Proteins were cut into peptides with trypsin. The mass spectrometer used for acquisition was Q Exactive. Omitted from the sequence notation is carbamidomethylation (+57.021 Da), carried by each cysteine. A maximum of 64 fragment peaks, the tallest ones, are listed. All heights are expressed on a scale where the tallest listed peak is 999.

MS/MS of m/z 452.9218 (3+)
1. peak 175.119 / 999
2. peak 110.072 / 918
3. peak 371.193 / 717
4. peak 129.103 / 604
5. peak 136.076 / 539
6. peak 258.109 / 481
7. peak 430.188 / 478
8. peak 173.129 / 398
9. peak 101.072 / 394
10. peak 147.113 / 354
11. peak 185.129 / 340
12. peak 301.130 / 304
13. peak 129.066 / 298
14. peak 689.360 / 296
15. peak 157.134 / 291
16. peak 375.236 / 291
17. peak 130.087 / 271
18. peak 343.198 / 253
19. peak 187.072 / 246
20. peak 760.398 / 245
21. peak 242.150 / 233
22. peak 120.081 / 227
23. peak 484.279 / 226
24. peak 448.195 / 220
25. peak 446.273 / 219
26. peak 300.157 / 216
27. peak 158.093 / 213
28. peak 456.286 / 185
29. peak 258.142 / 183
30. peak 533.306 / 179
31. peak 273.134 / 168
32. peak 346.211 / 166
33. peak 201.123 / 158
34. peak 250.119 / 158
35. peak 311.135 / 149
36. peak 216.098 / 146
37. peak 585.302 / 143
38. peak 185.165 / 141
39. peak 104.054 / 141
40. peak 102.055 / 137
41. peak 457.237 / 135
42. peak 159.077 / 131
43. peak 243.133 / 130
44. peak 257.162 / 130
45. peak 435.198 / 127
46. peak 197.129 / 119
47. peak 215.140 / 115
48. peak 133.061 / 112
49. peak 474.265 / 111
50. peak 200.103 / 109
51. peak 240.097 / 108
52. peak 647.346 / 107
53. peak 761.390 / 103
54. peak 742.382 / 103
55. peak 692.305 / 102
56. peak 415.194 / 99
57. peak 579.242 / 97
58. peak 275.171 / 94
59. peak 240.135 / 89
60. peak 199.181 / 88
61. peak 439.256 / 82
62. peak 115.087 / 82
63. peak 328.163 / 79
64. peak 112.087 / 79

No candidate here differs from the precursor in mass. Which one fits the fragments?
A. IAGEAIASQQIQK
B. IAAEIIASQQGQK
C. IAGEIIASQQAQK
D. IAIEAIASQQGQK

C

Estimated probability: 99%
Ion assignments: 371.193 [b4], 129.103 [y1-18], 258.109 [int(AGE)], 101.072 [immonium Q], 147.113 [y1], 185.129 [b2], 689.360 [y6], 157.134 [a2], 130.087 [y1-17], 343.198 [a4], 760.398 [y7], 242.150 [b3], 484.279 [b5], 300.157 [int(GEI)], 456.286 [a5], 258.142 [y2-17], 346.211 [y3], 585.302 [y5-17], 102.055 [immonium E], 457.237 [y4-17], 257.162 [y2-18], 474.265 [y4], 240.097 [int(AGE-18)], 742.382 [y7-18], 415.194 [int(ASQQ)], 275.171 [y2], 328.163 [int(QQA)]